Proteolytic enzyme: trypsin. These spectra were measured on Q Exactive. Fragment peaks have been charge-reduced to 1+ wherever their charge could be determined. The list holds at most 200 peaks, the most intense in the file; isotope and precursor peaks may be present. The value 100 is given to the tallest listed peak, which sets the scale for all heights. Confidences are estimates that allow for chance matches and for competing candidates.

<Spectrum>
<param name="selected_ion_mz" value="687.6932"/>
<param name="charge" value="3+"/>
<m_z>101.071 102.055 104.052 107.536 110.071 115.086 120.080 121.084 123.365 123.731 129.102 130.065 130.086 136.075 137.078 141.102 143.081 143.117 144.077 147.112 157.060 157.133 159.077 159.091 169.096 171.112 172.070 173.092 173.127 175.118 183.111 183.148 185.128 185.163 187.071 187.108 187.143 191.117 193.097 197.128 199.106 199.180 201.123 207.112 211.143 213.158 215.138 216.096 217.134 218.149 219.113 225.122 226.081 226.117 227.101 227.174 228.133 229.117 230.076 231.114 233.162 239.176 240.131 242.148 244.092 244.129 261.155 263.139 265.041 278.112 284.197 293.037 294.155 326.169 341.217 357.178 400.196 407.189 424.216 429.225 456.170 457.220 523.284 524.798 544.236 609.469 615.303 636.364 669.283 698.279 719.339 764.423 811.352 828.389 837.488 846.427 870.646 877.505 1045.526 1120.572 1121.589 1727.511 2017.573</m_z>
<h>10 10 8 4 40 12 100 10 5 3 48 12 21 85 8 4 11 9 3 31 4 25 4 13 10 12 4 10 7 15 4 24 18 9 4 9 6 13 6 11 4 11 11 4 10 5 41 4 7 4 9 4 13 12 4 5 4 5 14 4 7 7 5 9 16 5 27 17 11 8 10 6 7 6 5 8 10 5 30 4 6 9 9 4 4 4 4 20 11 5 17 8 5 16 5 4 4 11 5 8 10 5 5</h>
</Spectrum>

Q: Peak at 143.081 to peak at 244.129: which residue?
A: The peaks are 101.048 apart, matching threonine (T) with residue mass 101.048.

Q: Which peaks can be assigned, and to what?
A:
y1 147.112
y2 261.155
y3 424.216
y4 523.284
y5 636.364
y6 764.423
y7 877.505
y9 1120.572
b2 143.081
b3 244.129
b6 544.236
b9 828.389
y1-H2O 129.102
y1-NH3 130.086
y3-NH3 407.189
b3-H2O 226.117
b5-NH3 456.170
b8-NH3 698.279
b9-NH3 811.352
a2 115.086
NLI internal 341.217
INE internal 357.178
imm Q 101.071
imm E 102.055
imm Y 136.075
imm Y M+1 137.078

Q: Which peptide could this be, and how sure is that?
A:
1. AATDNAGNLINELQLVYNK (confidence 99%)

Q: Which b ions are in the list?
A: b2, b3, b6 and b9.